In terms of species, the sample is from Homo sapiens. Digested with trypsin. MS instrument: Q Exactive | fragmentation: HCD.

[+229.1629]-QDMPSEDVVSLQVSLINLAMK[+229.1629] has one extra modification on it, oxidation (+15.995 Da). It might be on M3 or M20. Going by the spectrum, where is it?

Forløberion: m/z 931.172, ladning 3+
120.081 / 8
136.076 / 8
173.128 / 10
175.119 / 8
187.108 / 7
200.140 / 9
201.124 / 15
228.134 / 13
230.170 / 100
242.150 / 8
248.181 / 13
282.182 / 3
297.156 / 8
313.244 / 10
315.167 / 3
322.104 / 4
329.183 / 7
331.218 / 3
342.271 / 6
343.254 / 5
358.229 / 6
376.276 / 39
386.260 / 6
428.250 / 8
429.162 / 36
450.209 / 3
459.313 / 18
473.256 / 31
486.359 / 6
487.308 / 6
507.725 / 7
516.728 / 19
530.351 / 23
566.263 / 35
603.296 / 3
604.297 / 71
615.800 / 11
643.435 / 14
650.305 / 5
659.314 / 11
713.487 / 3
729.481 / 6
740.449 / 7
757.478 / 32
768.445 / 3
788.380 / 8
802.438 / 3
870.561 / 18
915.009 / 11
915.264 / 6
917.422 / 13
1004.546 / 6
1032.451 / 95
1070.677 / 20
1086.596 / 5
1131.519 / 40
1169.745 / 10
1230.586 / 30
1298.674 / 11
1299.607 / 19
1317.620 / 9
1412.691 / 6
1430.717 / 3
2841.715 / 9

M20 is the modified position, so the peptide reads [+229.1629]-QDMPSEDVVSLQVSLINLAM[+15.9949]K[+229.1629]. M20 fits b3 at 604.297, b7 at 1032.451 and b8 at 1131.519; the alternative, M3, fails to.

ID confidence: confident
Matched peaks: 230.170 whole tag | 297.156 internal-QVS-H2O | 315.167 internal-QVS | 329.183 internal-SLQ | 358.229 b1 | 376.276 y1 | 428.250 internal-VSLQ | 429.162 internal-PSED | 459.313 y2-CH4SO | 473.256 b2 | 530.351 y3-CH4SO | 604.297 b3 | 643.435 y4-CH4SO | 757.478 y5-CH4SO | 788.380 b5 | 870.561 y6-CH4SO | 917.422 b6 | 1032.451 b7 | 1070.677 y8-CH4SO | 1131.519 b8 | 1169.745 y9-CH4SO | 1230.586 b9 | 1299.607 b10-H2O | 1317.620 b10 | 1412.691 b11-H2O